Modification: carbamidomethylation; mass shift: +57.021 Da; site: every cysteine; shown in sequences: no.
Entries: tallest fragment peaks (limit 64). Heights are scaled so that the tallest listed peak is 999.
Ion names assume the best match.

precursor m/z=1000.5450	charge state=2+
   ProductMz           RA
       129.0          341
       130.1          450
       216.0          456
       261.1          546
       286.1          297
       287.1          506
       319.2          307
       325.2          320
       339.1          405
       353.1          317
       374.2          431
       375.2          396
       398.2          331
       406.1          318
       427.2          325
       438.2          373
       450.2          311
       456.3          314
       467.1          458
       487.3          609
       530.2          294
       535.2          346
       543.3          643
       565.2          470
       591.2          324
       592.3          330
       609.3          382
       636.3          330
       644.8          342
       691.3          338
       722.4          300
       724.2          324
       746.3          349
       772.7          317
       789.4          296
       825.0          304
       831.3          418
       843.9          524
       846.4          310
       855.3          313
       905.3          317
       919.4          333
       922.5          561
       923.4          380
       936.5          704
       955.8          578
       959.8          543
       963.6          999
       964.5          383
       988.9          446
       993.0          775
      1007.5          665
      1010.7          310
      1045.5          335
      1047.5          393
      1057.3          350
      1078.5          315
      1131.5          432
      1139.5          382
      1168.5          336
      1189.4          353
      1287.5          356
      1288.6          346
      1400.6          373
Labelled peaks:
261.1: y2 +NK
374.2: y3 +L
487.3: y4 +L
1078.5: y9
216.0: b2 +SQ
287.1: b3 +A
922.5: b9
1287.5: b12 +YSD
1400.6: b13 +I
129.0: y1-H2O
565.2: b6-NH3
923.4: b9 isotope
1288.6: b12 isotope
Proposed sequence: SQAAHSQIVYSDIILLNK (confident, 99%)
Chemical formula: C89H146N24O28; Error: +0.8 ppm; Bond coverage: 8 of 17; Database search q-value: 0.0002; Protein: Cobalamin synthesis protein, P47K (Tery_0441, Q119C4); Protein's organism: Trichodesmium erythraeum; Observed mass: 1999.075 Da; Residues the ladder does not order: S1-Q2, A4-V9, Y10-D12, N17-K18

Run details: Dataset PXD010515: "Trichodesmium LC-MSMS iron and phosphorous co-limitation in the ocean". Organism: Trichodesmium erythraeum IMS101. Experimental condition: strain: IMS101. Digestion was done with trypsin. Instrument | Orbitrap Fusion. Expect fragment mass errors of up to 0.5 m/z.